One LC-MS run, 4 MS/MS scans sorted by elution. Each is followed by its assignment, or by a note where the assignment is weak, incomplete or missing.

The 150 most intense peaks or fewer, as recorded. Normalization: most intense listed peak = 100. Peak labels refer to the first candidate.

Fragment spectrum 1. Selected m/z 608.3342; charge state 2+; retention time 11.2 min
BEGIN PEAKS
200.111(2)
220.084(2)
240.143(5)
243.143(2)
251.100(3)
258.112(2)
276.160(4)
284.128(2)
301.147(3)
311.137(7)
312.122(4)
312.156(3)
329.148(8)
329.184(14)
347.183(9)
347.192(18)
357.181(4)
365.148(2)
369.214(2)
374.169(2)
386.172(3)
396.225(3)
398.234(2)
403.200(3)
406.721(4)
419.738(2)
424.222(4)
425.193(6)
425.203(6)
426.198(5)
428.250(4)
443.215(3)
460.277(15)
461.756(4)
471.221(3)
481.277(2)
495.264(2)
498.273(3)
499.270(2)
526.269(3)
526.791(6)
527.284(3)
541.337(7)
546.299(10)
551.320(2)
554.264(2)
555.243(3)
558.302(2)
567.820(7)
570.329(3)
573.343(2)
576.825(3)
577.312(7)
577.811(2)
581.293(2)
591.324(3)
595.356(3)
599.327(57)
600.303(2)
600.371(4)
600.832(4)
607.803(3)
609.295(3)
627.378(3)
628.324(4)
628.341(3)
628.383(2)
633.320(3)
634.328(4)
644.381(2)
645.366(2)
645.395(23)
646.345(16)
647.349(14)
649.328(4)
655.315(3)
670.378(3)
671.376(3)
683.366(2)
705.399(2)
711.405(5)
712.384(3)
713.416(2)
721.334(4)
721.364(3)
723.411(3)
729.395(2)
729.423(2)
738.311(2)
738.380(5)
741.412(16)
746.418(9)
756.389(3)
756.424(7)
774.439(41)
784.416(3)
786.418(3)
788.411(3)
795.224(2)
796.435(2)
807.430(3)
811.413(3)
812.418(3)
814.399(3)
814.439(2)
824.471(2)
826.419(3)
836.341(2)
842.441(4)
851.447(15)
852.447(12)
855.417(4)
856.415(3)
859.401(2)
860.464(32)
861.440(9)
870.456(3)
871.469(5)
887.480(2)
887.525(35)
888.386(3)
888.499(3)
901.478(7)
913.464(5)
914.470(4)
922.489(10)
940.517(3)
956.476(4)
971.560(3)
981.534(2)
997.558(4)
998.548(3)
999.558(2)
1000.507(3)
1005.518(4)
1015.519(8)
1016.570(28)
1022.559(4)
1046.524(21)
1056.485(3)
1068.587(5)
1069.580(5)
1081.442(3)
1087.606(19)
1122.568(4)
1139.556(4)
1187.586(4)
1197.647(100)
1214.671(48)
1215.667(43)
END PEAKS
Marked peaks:
276.160,y(2)
347.192,y(3)
460.277,y(4)
645.395,y(5)
774.439,y(6)
887.525,y(7)
1016.570,y(8)
1087.606,y(9)
329.148,b(3)
756.389,b(6)
940.517,b(8)
329.184,y(3)-H2O
627.378,y(5)-H2O
756.424,y(6)-H2O
998.548,y(8)-H2O
1069.580,y(9)-H2O
311.137,b(3)-H2O
312.122,b(3)-NH3
424.222,b(4)-H2O
425.203,b(4)-NH3
738.380,b(6)-H2O
922.489,b(8)-H2O
461.756,b(8)-H2O 2+
526.269,b(9)-H2O 2+
301.147,a(3)
599.327,precursor-H2O 2+
1215.667,precursor
428.250,int(LEK[Carbamidomethyl])
443.215,int(AELE)
541.337,int(LEK[Carbamidomethyl]L)
628.383,y(5)-H2O M+1
999.558,y(8)-H2O M+1
Top hit: QAELEK[Carbamidomethyl]LAEK
Assignment confidence: more likely than not, 75%
Runners-up: other (less likely, 25%)

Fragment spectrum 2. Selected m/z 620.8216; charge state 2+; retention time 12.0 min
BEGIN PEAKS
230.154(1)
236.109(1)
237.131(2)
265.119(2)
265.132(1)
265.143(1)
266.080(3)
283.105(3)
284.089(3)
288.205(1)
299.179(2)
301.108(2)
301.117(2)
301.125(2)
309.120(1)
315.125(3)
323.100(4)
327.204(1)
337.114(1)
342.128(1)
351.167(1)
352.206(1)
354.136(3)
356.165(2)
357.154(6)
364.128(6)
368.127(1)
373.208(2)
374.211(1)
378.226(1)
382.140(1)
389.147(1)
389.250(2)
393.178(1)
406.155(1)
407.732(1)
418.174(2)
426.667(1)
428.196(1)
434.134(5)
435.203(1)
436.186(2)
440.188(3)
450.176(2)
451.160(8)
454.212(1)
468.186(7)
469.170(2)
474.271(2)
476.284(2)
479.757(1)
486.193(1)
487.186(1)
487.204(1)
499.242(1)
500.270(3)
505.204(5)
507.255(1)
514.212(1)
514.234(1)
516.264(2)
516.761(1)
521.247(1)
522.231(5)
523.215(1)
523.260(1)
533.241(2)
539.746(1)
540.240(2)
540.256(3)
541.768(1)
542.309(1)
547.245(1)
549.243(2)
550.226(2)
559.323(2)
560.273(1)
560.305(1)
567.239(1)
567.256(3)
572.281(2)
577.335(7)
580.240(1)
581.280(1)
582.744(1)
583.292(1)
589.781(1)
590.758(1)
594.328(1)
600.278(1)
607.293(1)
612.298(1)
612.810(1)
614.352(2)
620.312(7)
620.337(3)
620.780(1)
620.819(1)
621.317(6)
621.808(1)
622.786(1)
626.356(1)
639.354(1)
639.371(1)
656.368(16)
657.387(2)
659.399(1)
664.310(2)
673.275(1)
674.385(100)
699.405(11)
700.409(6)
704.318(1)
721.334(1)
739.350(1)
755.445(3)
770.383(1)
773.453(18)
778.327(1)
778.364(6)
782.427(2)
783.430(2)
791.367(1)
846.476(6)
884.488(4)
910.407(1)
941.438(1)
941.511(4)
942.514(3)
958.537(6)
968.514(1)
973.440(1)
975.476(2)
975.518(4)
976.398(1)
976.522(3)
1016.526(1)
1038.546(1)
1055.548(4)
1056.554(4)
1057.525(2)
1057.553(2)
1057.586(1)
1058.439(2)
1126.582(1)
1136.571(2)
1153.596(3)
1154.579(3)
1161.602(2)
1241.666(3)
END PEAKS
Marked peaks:
288.205,y(2)
389.250,y(3)
476.284,y(4)
577.335,y(5)
674.385,y(6)
773.453,y(7)
958.537,y(9)
1055.548,y(10)
1126.582,y(11)
283.105,b(3)
468.186,b(5)
567.256,b(6)
664.310,b(7)
559.323,y(5)-H2O
560.305,y(5)-NH3
656.368,y(6)-H2O
755.445,y(7)-H2O
378.226,y(7)-H2O 2+
884.488,y(8)-NH3
941.511,y(9)-NH3
266.080,b(3)-NH3
323.100,b(4)-NH3
450.176,b(5)-H2O
451.160,b(5)-NH3
549.243,b(6)-H2O
550.226,b(6)-NH3
612.298,precursor-NH3 2+
620.819,precursor 2+
942.514,y(9)-NH3 M+1
1056.554,y(10) M+1
1057.553,y(10) M+2
Top hit: NAD[Dehydrated]GQVPTSTLR
Assignment confidence: highly likely, 85%
Runners-up: other (less likely, 15%)
Stretches of unproven order: G4-Q5, L11-R12

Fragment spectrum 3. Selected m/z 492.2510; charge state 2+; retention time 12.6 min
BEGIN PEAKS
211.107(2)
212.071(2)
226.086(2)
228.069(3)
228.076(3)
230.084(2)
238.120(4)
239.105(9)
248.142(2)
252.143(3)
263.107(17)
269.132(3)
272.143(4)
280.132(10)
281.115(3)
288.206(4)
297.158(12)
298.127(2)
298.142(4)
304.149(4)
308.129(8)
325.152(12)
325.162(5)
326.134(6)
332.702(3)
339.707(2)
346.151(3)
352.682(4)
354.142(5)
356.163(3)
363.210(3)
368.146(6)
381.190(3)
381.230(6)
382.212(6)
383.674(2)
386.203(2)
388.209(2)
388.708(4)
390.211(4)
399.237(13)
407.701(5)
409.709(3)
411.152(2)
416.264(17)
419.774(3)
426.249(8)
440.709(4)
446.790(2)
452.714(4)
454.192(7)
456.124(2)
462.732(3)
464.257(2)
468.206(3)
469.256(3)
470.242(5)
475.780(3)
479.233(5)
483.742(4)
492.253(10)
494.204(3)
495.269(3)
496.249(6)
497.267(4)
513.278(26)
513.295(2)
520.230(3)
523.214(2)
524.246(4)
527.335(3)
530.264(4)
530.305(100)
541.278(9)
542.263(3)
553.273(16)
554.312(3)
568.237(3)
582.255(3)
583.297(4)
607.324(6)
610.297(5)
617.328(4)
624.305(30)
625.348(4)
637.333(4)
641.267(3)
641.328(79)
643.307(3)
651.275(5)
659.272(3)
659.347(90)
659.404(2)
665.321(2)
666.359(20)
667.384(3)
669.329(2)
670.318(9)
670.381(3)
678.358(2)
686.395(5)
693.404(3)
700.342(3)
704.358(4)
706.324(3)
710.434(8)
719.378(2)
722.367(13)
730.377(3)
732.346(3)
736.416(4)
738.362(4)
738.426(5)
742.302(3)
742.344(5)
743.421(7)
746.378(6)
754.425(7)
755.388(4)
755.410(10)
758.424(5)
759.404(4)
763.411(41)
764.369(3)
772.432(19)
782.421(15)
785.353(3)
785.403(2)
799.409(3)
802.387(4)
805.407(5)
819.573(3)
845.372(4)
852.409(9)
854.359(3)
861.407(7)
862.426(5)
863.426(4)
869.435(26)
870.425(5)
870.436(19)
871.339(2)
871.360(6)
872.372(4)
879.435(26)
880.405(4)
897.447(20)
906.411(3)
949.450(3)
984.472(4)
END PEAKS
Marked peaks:
288.206,y(2)
416.264,y(3)
530.305,y(4)
659.347,y(5)
772.432,y(6)
869.435,y(7)
212.071,b(2)
325.152,b(3)
454.192,b(4)
568.237,b(5)
399.237,y(3)-NH3
513.278,y(4)-NH3
641.328,y(5)-H2O
754.425,y(6)-H2O
755.410,y(6)-NH3
852.409,y(7)-NH3
308.129,b(3)-NH3
297.158,a(3)
483.742,precursor-NH3 2+
211.107,int(D[Dehydrated]L)
870.436,y(7) M+1
Top hit: ND[Dehydrated]LENQLR
Assignment confidence: highly likely, 85%
Runners-up: other (less likely, 15%)
Stretches of unproven order: L7-R8

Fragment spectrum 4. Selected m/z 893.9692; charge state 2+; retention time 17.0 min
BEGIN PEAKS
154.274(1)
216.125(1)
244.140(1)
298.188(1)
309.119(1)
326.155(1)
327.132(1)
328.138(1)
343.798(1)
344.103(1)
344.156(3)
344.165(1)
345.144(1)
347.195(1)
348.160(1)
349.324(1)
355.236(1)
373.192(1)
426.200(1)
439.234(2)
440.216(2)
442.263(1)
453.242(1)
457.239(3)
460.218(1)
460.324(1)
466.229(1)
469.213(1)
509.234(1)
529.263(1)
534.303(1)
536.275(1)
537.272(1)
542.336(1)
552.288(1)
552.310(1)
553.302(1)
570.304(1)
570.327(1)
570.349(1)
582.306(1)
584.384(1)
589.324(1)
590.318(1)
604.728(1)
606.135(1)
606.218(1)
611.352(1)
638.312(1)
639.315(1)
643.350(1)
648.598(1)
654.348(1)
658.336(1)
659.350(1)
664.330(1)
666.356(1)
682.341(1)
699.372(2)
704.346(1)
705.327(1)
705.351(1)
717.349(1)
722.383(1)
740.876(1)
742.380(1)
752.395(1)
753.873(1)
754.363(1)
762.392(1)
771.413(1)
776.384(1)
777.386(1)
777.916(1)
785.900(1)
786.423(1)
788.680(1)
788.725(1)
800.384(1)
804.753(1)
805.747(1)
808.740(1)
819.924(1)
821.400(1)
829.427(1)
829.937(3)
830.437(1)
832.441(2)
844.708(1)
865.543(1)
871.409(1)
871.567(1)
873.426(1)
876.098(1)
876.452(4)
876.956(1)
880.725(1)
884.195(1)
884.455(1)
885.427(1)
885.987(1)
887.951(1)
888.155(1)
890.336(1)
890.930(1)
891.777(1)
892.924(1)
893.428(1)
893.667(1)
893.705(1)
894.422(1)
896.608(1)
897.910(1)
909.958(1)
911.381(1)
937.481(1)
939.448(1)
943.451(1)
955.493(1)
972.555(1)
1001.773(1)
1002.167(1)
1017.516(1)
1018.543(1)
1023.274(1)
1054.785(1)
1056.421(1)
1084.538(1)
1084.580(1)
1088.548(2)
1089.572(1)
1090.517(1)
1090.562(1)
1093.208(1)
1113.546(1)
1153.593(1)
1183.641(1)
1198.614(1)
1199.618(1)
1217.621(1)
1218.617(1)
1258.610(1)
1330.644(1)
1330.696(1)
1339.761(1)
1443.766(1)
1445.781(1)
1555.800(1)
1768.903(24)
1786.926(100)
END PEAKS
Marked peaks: no ion series assigned
Top hit: no reliable match

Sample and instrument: Digestion enzyme: trypsin. Note that the instrument was timsTOF Pro.